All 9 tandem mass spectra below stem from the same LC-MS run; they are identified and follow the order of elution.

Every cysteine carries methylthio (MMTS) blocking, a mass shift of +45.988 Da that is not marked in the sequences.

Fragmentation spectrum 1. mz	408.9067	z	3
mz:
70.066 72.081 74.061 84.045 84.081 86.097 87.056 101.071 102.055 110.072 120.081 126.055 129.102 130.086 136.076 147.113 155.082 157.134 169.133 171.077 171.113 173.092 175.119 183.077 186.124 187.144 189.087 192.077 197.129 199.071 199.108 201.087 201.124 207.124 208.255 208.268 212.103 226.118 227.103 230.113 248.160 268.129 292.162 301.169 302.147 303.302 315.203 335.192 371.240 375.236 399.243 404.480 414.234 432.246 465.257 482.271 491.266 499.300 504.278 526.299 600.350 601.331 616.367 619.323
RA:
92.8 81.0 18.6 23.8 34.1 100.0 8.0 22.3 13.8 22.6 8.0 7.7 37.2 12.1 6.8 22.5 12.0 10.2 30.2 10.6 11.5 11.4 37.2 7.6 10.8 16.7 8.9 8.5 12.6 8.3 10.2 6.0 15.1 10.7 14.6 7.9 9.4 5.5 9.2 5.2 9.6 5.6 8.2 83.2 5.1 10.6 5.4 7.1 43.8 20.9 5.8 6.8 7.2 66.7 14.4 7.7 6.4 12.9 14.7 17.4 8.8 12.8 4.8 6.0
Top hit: KVSPNVTQPVR
Match probability: 99%
Also possible: none close
PTMs: none; Chemical formula: C53H93N17O16; Theoretical neutral mass: 1223.6986 Da; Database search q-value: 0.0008; Species: Mus musculus; Residues whose order the peaks leave open: K1-S3, P4-N5, P9-V10
Peak assignments: 70.066 is imm. P | 72.081 is imm. V | 74.061 is imm. T | 84.045 is imm. Q-NH3 | 84.081 is imm. K-NH3 | 87.056 is imm. N | 101.071 is imm. Q | 175.119 is y_1 | 186.124 is y_3++ | 292.162 is y_5-NH3++ | 315.203 is b_3 | 371.240 is y_3 | 482.271 is y_4-NH3 | 499.300 is y_4 | 526.299 is b_5 | 600.350 is y_5

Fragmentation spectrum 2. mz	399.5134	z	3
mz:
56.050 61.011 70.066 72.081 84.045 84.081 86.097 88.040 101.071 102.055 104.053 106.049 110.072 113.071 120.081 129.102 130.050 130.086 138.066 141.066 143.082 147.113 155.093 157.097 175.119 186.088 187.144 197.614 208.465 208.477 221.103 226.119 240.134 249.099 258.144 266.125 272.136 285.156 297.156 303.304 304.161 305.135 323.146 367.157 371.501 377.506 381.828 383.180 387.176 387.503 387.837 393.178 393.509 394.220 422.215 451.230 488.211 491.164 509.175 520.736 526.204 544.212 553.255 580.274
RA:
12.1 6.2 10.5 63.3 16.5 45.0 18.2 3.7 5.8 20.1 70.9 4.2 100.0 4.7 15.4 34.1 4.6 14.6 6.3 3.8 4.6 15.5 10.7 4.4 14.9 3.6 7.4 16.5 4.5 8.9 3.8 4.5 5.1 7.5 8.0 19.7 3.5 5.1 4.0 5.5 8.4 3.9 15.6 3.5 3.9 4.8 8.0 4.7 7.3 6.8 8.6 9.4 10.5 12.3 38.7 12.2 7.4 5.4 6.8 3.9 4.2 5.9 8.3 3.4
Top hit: DRSEEEFER
Match probability: 90%
Also possible: none close
PTMs: none; Chemical formula: C48H73N15O21; Theoretical neutral mass: 1195.5105 Da; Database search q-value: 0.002; Species: Mus musculus; Residues whose order the peaks leave open: D1-R2, S3-E4
Peak assignments: 84.045 is imm. E-H2O | 88.040 is a_1 | 102.055 is imm. E | 120.081 is imm. F | 175.119 is y_1 | 226.119 is y_3++ | 272.136 is b_2 | 304.161 is y_2 | 393.509 is parent-H2O+++ | 451.230 is y_3 | 488.211 is b_4 | 580.274 is y_4

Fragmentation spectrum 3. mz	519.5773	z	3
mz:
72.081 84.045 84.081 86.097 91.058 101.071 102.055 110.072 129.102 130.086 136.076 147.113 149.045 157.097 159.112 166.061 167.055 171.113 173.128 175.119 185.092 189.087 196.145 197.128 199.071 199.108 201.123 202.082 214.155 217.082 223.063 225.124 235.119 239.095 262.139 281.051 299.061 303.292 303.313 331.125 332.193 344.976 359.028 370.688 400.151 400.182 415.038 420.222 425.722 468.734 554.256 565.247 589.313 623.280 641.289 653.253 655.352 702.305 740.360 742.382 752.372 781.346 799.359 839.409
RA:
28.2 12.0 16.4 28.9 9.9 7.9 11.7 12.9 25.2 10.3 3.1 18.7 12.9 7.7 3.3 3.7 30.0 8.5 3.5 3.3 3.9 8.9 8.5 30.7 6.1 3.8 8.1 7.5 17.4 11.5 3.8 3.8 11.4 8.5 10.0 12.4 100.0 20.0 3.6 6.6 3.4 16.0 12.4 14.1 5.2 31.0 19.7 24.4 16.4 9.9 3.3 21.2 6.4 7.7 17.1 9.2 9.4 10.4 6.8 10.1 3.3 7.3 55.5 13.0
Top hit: QLSENSVPHSSEDK
Match probability: 90%
Also possible: none close
PTMs: none; Chemical formula: C63H101N19O27; Theoretical neutral mass: 1555.7114 Da; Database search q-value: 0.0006; Species: Mus musculus; Residues whose order the peaks leave open: Q1-V7, S10-E12
Peak assignments: 72.081 is imm. V | 84.045 is imm. E-H2O | 84.081 is imm. K-NH3 | 86.097 is imm. L/I | 101.071 is a_1 | 102.055 is imm. E | 110.072 is imm. H | 129.102 is y_1-H2O | 130.086 is y_1-NH3 | 147.113 is y_1 | 214.155 is a_2 | 225.124 is b_2-NH3 | 262.139 is y_2 | 331.125 is internal SEN | 400.182 is y_7++ | 554.256 is b_5-H2O | 565.247 is y_5 | 641.289 is b_6-H2O | 653.253 is internal PHSSED | 702.305 is y_6 | 740.360 is b_7-H2O | 781.346 is y_7-H2O | 799.359 is y_7

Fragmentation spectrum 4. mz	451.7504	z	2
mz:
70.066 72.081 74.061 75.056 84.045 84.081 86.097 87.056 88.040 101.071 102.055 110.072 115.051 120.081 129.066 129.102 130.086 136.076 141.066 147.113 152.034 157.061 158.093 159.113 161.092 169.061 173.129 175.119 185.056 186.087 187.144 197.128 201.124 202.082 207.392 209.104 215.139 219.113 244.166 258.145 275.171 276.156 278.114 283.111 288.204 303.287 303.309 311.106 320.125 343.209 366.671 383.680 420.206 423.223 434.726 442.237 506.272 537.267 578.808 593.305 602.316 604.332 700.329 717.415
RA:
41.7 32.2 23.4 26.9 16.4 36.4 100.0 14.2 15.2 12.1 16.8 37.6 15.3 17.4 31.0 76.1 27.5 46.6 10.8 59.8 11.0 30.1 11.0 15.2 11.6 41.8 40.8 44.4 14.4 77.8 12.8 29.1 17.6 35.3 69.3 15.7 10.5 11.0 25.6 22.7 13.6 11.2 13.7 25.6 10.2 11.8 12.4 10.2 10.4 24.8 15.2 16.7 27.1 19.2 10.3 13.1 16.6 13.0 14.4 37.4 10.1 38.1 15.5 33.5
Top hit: GQLSELQK
Match probability: 95%
Also possible: none close
PTMs: none; Chemical formula: C38H67N11O14; Theoretical neutral mass: 901.4869 Da; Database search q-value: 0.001; Species: Mus musculus; Residues whose order the peaks leave open: G1-Q2, S4-L6
Peak assignments: 84.045 is imm. E-H2O | 84.081 is imm. K-NH3 | 86.097 is imm. L/I | 101.071 is imm. Q | 102.055 is imm. E | 129.102 is y_1-H2O | 130.086 is y_1-NH3 | 147.113 is y_1 | 158.093 is a_2 | 169.061 is b_2-NH3 | 186.087 is b_2 | 258.145 is y_2-NH3 | 275.171 is y_2 | 604.332 is y_5 | 717.415 is y_6

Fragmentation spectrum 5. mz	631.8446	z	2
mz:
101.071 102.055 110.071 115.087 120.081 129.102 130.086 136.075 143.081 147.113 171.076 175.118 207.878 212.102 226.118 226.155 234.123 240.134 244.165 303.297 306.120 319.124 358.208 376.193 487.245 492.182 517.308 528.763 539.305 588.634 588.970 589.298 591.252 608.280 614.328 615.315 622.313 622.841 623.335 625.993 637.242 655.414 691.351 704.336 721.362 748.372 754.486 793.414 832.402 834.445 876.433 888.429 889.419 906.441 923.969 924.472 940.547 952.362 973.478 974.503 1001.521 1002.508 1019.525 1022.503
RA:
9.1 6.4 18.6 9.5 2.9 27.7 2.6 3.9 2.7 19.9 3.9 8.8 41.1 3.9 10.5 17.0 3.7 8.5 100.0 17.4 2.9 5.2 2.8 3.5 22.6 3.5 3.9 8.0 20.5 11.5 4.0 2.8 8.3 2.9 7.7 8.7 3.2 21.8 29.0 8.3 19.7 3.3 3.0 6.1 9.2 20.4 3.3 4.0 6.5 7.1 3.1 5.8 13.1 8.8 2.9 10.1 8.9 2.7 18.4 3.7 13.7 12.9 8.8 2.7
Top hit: QGHGEVLQGIPK
Match probability: 99%
Also possible: none close
PTMs: none; Chemical formula: C55H91N17O17; Theoretical neutral mass: 1261.6779 Da; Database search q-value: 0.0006; Species: Mus musculus; Residues whose order the peaks leave open: Q1-G2, G4-E5, Q8-G9
Peak assignments: 101.071 is a_1 | 102.055 is imm. E | 110.071 is imm. H | 129.102 is y_1-H2O | 130.086 is y_1-NH3 | 147.113 is y_1 | 226.155 is y_2-H2O | 244.165 is y_2 | 306.120 is b_3-NH3 | 492.182 is b_5-NH3 | 539.305 is y_10++ | 591.252 is b_6-NH3 | 608.280 is b_6 | 622.841 is parent-H2O++ | 623.335 is parent-NH3++ | 655.414 is y_6 | 704.336 is b_7-NH3 | 721.362 is b_7 | 754.486 is y_7 | 888.429 is b_9-H2O | 889.419 is b_9-NH3 | 906.441 is b_9 | 940.547 is y_9 | 1001.521 is b_10-H2O | 1002.508 is b_10-NH3 | 1019.525 is b_10

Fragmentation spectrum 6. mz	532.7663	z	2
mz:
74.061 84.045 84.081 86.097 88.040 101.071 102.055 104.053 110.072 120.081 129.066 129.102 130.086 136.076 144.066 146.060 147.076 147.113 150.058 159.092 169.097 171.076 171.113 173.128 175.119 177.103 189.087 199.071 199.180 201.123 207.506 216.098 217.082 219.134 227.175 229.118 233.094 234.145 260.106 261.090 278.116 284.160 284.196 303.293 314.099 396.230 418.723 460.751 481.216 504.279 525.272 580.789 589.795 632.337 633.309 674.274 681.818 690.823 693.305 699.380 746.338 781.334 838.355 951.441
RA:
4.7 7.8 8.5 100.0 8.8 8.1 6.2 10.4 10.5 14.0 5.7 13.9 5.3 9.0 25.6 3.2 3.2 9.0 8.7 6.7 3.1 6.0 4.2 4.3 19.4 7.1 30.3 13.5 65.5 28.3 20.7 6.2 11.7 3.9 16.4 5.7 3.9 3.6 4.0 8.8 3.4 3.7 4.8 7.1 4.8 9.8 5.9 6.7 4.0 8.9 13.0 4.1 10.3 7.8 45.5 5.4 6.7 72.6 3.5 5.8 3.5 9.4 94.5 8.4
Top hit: LLGCQSIER
Match probability: 99%
Also possible: none close
PTMs: only the fixed ones; Chemical formula: C43H77N13O14S2; Theoretical neutral mass: 1063.5154 Da; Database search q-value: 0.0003; Species: Mus musculus; Residues whose order the peaks leave open: S6-E8
Peak assignments: 84.045 is imm. E-H2O | 86.097 is imm. L/I | 101.071 is imm. Q | 102.055 is imm. E | 175.119 is y_1 | 199.180 is a_2 | 227.175 is b_2 | 284.196 is b_3 | 504.279 is y_4 | 632.337 is y_5 | 781.334 is y_6 | 838.355 is y_7 | 951.441 is y_8

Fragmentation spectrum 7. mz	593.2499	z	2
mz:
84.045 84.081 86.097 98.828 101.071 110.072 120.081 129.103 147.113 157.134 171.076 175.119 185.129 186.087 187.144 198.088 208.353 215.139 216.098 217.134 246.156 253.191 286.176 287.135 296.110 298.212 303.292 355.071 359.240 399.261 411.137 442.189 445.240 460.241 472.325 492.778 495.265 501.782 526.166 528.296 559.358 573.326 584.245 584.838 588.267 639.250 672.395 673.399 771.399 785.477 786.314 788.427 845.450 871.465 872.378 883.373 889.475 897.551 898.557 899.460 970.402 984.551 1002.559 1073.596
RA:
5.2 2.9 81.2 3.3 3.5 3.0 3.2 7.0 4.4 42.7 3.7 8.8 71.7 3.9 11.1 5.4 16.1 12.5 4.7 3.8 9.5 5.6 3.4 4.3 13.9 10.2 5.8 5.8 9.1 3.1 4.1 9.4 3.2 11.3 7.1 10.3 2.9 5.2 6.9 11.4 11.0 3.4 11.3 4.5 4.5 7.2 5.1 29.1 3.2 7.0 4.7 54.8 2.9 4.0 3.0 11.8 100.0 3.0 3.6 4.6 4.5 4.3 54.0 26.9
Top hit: QSSPFLDDCK
Match probability: 99%
Also possible: none close
PTMs: only the fixed ones; Chemical formula: C49H76N12O18S2; Theoretical neutral mass: 1184.4842 Da; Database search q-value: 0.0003; Species: Mus musculus; Residues whose order the peaks leave open: Q1-S2
Peak assignments: 84.045 is imm. Q-NH3 | 84.081 is imm. K-NH3 | 86.097 is imm. L/I | 101.071 is a_1 | 120.081 is imm. F | 129.103 is y_1-H2O | 147.113 is y_1 | 198.088 is b_2-H2O | 216.098 is b_2 | 296.110 is y_2 | 411.137 is y_3 | 442.189 is y_7++ | 526.166 is y_4 | 584.245 is parent-H2O++ | 588.267 is internal PFLDD | 639.250 is y_5 | 786.314 is y_6 | 872.378 is b_8-H2O | 883.373 is y_7 | 970.402 is y_8
Probable second peptide in the scan: IALTDNSLIAR (2+), giving 175.119 is y_1 | 185.129 is b_2 | 246.156 is y_2 | 298.212 is b_3 | 359.240 is y_3 | 399.261 is b_4 | 472.325 is y_4 | 559.358 is y_5 | 673.399 is y_6 | 788.427 is y_7 | 889.475 is y_8 | 1002.559 is y_9 | 1073.596 is y_10

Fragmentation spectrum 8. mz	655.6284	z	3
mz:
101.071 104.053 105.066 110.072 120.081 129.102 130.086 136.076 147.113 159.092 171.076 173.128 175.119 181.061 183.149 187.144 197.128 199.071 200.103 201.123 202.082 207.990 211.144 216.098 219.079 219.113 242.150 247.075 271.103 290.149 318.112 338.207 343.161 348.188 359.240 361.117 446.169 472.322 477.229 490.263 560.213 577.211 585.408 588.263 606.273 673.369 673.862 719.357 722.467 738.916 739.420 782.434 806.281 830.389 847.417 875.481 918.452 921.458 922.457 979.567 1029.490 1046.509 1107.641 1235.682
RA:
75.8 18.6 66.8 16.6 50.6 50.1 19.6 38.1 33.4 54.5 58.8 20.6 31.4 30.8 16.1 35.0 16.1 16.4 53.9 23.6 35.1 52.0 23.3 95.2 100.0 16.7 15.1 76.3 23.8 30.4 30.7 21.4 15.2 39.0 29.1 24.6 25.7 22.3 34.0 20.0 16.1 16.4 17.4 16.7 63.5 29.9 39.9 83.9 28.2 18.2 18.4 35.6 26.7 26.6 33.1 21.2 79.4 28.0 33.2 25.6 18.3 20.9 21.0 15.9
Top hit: DMAQMNDLQAQIEESNK
Match probability: 99%
Also possible: none close
PTMs: none; Chemical formula: C78H129N23O32S2; Theoretical neutral mass: 1963.8615 Da; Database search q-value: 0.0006; Species: Mus musculus; Residues whose order the peaks leave open: D1-M2, N6-D7, S15-N16
Peak assignments: 101.071 is imm. Q | 104.053 is imm. M | 129.102 is y_1-H2O | 130.086 is y_1-NH3 | 147.113 is y_1 | 219.079 is a_2 | 247.075 is b_2 | 318.112 is b_3 | 343.161 is internal NDL | 348.188 is y_3 | 361.117 is internal MND | 446.169 is b_4 | 477.229 is y_4 | 577.211 is b_5 | 588.263 is y_5-H2O | 606.273 is y_5 | 719.357 is y_6 | 806.281 is b_7 | 830.389 is y_7-NH3 | 847.417 is y_7 | 918.452 is y_8 | 1029.490 is y_9-NH3 | 1046.509 is y_9

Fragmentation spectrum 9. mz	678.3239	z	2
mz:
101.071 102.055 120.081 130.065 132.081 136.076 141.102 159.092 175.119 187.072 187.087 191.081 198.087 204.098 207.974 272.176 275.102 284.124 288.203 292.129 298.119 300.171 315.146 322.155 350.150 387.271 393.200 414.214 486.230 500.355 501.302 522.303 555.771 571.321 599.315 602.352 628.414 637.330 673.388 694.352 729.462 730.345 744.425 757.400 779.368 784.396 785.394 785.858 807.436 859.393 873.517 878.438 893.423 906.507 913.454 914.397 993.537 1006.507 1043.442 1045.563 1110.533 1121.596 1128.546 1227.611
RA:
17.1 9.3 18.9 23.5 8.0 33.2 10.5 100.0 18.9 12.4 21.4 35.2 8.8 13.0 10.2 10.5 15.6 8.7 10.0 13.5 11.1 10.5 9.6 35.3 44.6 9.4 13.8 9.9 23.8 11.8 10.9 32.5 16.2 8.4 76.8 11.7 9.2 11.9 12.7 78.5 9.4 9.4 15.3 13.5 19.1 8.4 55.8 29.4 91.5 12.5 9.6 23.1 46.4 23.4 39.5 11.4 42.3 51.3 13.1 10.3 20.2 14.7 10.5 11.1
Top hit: YWLCAATGPSIK
Match probability: 90%
Also possible: none close
PTMs: only the fixed ones; Chemical formula: C62H94N14O16S2; Theoretical neutral mass: 1354.6414 Da; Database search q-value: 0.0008; Species: Mus musculus; Residues whose order the peaks leave open: Y1-W2, G8-K12
Peak assignments: 136.076 is imm. Y | 159.092 is imm. W | 322.155 is a_2 | 350.150 is b_2 | 501.302 is y_5 | 602.352 is y_6 | 673.388 is y_7 | 744.425 is y_8 | 893.423 is y_9 | 1006.507 is y_10
Probable second peptide in the scan: RAEEIWQQSVIGDYLAR (3+), giving 175.119 is y_1 | 486.230 is b_4 | 522.303 is y_4 | 599.315 is b_5 | 637.330 is y_5 | 694.352 is y_6 | 785.394 is b_6 | 807.436 is y_7 | 906.507 is y_8 | 913.454 is b_7 | 993.537 is y_9 | 1121.596 is y_10 | 1128.546 is b_9 | 1227.611 is b_10

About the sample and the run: This one is from Mus musculus. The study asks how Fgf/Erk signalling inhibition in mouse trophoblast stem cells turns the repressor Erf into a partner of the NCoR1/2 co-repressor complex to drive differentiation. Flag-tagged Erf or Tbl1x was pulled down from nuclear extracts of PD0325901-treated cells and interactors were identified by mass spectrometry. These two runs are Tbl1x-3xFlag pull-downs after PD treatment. The sample: strain: TSGFP trophoblast stem cell line; material: trophoblast stem cells; genotype: Tbl1x-3xFlag overexpression; treatment: PD0325901; dose: 3 µM; extract: anti-FLAG co-immunoprecipitation of nuclear extract, on-bead digest; method: Q Exactive HF. The protease used was trypsin. Peptide fragmentation: HCD.